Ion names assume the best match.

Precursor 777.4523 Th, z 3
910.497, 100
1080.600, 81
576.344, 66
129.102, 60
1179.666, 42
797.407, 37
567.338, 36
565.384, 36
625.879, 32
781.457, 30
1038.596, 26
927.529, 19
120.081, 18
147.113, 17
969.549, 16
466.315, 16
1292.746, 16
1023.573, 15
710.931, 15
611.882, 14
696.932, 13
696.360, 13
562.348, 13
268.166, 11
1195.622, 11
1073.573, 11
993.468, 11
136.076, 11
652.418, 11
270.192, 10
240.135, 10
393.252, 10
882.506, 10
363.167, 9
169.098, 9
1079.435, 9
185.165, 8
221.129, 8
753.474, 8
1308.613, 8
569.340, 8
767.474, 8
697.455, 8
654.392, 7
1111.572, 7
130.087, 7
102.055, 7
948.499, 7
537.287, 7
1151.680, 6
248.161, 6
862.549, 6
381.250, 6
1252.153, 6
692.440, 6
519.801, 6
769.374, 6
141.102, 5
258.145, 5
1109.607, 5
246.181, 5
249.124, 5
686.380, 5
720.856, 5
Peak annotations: y1 +K at 147.113, y2 +V at 246.181, y3 +F at 393.252, y6 +STD at 696.360, y7 +T at 797.407, y9 +II at 1023.573, y10 +G at 1080.600, y11 +V at 1179.666, y12 +L at 1292.746, b2 +RL at 270.192, b4 +PV at 466.315, b5 +V at 565.384, b6 +S at 652.418, b7 +E at 781.457, b8 +E at 910.497, b9 +K at 1038.596, b9(2+) at 519.801, b10 +L at 1151.680, b10(2+) at 576.344, b11(2+) +V at 625.879, b12(2+) +G at 654.392, b13(2+) +I at 710.931, b14(2+) +I at 767.474, b18(2+) at 969.549, y1-H2O at 129.102, y1-NH3 at 130.087, b10-H2O(2+) at 567.338, a8 at 882.506, EK-H2O internal at 240.135, EK internal at 258.145, imm. E at 102.055, imm. F at 120.081
ID: RLPVVSEEKLVGIITSTDFVK
Chance of being right: 99%
Modifications: none
Elemental formula: C106H180N26O32
Calculated monoisotopic mass: 2329.3257 Da
Backbone bonds with an ion: 16 of 20
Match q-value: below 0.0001
Protein: CBS domain (MMP1252, Q6LXU5)
Position in protein: 179-199

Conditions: The study covers Nitratidesulfovibrio vulgaris str. Hildenborough and Methanococcus maripaludis S2. Recorded for this sample: treatment: monoculture; material: whole cells; medium: CCMA medium, anaerobic, 37 °C; time: stationary phase. The peptides come from proteins digested with trypsin. For these measurements the instrument was Orbitrap Exploris 480 and fragmentation was done by HCD.